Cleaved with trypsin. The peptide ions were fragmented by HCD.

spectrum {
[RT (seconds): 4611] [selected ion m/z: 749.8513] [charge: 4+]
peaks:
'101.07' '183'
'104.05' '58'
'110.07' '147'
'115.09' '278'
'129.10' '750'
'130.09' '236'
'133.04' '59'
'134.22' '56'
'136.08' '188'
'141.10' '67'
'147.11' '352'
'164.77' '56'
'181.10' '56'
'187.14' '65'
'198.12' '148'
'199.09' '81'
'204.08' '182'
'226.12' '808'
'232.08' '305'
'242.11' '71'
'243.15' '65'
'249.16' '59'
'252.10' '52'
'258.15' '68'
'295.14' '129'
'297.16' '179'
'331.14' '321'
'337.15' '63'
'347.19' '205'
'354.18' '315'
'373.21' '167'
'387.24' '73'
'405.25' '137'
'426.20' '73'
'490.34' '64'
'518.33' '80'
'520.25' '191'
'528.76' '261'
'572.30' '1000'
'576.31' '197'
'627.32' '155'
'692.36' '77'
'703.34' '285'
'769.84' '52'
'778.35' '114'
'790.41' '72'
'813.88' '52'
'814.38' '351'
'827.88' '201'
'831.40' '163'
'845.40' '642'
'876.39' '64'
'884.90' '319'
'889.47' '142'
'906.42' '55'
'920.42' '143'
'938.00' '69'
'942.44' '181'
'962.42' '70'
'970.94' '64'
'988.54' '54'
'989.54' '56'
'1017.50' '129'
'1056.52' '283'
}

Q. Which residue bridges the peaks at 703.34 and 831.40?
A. Taking the difference yields 128.06, in agreement with glutamine (Q), residue mass 128.06.

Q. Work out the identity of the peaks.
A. y_1 +K (147.11); y_3 +AE (347.19); y_5 +PQ (572.30); y_6 +M (703.34); y_7 +Q (831.40); y_9 +PQ (1056.52); y_9++ (528.76); b_3 +KYL (405.25); b_4 +L (518.33); b_12++ (778.35); b_13++ +V (827.88); b_14++ +N (884.90); b_15++ +A (920.42); b_16++ +T (970.94); y_1-H2O (129.10); y_1-NH3 (130.09); y_2-H2O (258.15); y_7-NH3 (814.38); y_8-NH3 (942.44); y_9-NH3++ (520.25); b_3-H2O (387.24); b_12-NH3++ (769.84); b_14-NH3++ (876.39); b_16-NH3++ (962.42); a_4 (490.34); int. PQ-CO (198.12); int. PQ (226.12); int. PQA (297.16); int. PQQ (354.18); int. PQAE (426.20); Imm-Q (101.07); Imm-M (104.05); Imm-C(cam) (133.04); Imm-Y (136.08)

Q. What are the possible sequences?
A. KYLLNC[Carbamidomethyl]DNMRC[Carbamidomethyl]SVNATPQQMPQAEK
Certainty: confident

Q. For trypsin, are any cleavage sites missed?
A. 2 left uncut: after K1 and R10.

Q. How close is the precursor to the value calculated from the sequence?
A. Computed m/z 749.8516, giving -0.4 ppm error.